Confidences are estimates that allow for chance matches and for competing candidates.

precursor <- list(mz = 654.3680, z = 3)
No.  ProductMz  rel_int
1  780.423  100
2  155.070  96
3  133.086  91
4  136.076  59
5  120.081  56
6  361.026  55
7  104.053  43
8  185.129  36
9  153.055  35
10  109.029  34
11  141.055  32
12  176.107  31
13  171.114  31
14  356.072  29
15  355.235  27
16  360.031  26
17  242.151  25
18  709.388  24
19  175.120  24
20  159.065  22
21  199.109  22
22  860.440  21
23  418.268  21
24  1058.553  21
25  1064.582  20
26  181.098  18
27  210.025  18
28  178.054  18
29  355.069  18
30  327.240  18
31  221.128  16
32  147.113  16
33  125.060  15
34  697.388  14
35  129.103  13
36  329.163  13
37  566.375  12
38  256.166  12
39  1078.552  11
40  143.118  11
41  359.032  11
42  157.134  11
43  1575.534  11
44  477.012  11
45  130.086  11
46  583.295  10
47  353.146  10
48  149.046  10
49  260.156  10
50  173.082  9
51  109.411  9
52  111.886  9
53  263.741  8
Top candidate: LAAVLGAGIMGGGIAYQSALK [very likely, 90%]
Error: +0.3 ppm
Share of listed intensity explained: 32%
Bond coverage: 8 of 20
Neutral mass: 1960.082 Da
Order not fixed by the main ion series: L1-A2, L5-M10, G11-I14, Y16-Q17, S18-L20
Annotated peaks: 780.423 -> y7, 136.076 -> immonium Y, 104.053 -> immonium M, 185.129 -> b2, 355.235 -> b4, 242.151 -> int AAV, 709.388 -> y6, 418.268 -> y4, 1064.582 -> y11, 327.240 -> a4, 147.113 -> y1, 129.103 -> y1-18, 256.166 -> b3, 157.134 -> a2, 130.086 -> y1-17

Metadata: Protease used: trypsin. MS used: Orbitrap Fusion. Where isotope peaks gave a fragment's charge, it was converted to its singly charged m/z.